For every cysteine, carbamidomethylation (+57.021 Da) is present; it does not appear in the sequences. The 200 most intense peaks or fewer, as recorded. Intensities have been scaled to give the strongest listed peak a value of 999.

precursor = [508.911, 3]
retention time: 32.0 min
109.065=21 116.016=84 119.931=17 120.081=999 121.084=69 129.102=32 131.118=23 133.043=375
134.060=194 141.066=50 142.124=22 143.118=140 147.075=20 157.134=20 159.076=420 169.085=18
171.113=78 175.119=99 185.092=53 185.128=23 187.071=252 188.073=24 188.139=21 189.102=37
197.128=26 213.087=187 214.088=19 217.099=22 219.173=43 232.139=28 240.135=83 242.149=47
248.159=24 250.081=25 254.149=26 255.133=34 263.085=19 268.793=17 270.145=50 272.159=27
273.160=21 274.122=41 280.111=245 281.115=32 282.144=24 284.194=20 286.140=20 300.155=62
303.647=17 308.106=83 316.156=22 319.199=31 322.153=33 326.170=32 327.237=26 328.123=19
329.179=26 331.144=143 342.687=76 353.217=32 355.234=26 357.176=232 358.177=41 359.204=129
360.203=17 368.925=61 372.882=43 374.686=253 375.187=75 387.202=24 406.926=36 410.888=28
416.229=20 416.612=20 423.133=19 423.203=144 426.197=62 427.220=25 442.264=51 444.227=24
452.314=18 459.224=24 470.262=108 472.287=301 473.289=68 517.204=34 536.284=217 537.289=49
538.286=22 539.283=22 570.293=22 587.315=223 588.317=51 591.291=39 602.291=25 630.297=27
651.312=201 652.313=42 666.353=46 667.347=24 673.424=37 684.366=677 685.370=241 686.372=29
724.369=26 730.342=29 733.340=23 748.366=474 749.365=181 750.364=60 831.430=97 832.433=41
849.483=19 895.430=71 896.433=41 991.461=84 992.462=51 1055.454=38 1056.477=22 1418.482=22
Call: DALGICFPDLTM(ox)R, firm, 99%
Formula: C65H105N17O21S2
Assigned peaks: y1 +R = 175.119, y2 +M(ox) = 322.153, y3 +T = 423.203, y4 +L = 536.284, y5 +D = 651.312, y6 +P = 748.366, y6²⁺ = 374.686, y7 +F = 895.430, y8 +C = 1055.454, b2 +DA = 187.071, b3 +L = 300.155, b4 +G = 357.176, b5 +I = 470.262, b6 +C = 630.297, y3-CH4SO = 359.204, y4-CH4SO = 472.287, y5-CH4SO = 587.315, y6-CH4SO = 684.366, y6-CH4SO²⁺ = 342.687, y7-CH4SO = 831.430, y8-CH4SO = 991.461, b3-H2O = 282.144, a2 = 159.076, a3 = 272.159, a4 = 329.179, a5 = 442.264, internal LG-CO = 143.118, internal AL-CO = 157.134, internal LG = 171.113, internal PD-CO = 185.092, internal AL = 185.128, internal PD = 213.087, internal ALG = 242.149, internal IC = 274.122, internal CF-CO = 280.111, internal LGI = 284.194, internal CF = 308.106, internal PDL = 326.170, internal GIC = 331.144, internal ALGI = 355.234, internal PDLT = 427.220, internal LGIC = 444.227, immonium F = 120.081, immonium C(cam) = 133.043, immonium F iso1 = 121.084, b2 iso1 = 188.073, internal PD iso1 = 214.088, internal CF-CO iso1 = 281.115, b4 iso1 = 358.177, y6²⁺ iso1 = 375.187, y4-CH4SO iso1 = 473.289, y4 iso1 = 537.289, y5-CH4SO iso1 = 588.317, y5 iso1 = 652.313, y6-CH4SO iso1 = 685.370, y6-CH4SO iso2 = 686.372, y6 iso1 = 749.365, y6 iso2 = 750.364, y7-CH4SO iso1 = 832.433, y7 iso1 = 896.433, y8-CH4SO iso1 = 992.462

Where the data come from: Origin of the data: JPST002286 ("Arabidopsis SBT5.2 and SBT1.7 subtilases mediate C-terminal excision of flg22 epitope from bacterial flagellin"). Recorded for this sample: organism: Arabidopsis thaliana; strain: Columbia; material: native 2D gel piece of submerged culture medium; genotype: wild type; medium: B5 liquid medium with 1% sucrose; extract: in-gel Lys-C/trypsin digest. The sample was digested using trypsin. Fragmentation by HCD; spectra measured on Q Exactive.